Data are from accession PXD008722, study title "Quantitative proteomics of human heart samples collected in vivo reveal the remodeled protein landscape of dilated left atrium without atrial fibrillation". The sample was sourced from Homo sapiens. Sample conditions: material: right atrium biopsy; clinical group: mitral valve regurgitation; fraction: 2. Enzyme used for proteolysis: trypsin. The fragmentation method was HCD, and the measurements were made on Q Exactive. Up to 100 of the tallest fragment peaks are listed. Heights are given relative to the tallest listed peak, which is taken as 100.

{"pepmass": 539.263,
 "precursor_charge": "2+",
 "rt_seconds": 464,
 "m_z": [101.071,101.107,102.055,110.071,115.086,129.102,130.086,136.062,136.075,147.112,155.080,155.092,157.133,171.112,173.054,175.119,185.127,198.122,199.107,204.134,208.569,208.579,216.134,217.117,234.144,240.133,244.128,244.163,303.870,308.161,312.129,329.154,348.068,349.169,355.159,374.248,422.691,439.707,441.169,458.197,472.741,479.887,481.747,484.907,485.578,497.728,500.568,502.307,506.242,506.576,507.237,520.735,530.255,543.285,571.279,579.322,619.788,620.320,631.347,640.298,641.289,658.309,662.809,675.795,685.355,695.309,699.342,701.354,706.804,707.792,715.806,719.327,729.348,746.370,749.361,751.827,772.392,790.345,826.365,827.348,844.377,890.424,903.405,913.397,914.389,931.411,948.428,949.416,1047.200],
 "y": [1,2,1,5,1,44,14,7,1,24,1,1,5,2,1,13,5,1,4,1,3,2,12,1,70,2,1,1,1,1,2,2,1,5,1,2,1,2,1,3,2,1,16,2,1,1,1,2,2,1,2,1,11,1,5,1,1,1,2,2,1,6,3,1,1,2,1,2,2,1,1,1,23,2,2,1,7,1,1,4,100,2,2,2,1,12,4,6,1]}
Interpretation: DGRELSADSK
Assignment confidence: high
Modifications: none
Elemental formula: C42H72N14O19
Theoretical neutral mass: 1076.5098 Da
Bond coverage: 9 of 9
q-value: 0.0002
Protein: Titin (TTN, Q8WZ42)
Residues: 7608-7617
Precursor neutral mass: 1076.511 Da
Residues whose order the peaks leave open: none
Labelled peaks: imm. K (101.107) | imm. E (102.055) | y_1-H2O (129.102) | y_1-NH3 (130.086) | y_1 (147.112) | b_2 (173.054) | y_2-H2O (216.134) | y_2-NH3 (217.117) | y_2 (234.144) | b_3-NH3 (312.129) | b_3 (329.154) | y_3 (349.169) | b_8++ (422.691) | b_4-NH3 (441.169) | b_4 (458.197) | y_9-H2O++ (472.741) | y_9++ (481.747) | y_5 (507.237) | precursor-H2O++ (530.255) | a_5 (543.285) | b_5 (571.279) | y_6 (620.320) | b_6-H2O (640.298) | b_6-NH3 (641.289) | b_6 (658.309) | a_7 (701.354) | b_7 (729.348) | y_7 (749.361) | b_8-H2O (826.365) | b_8-NH3 (827.348) | b_8 (844.377) | a_9 (903.405) | b_9-H2O (913.397) | b_9-NH3 (914.389) | b_9 (931.411)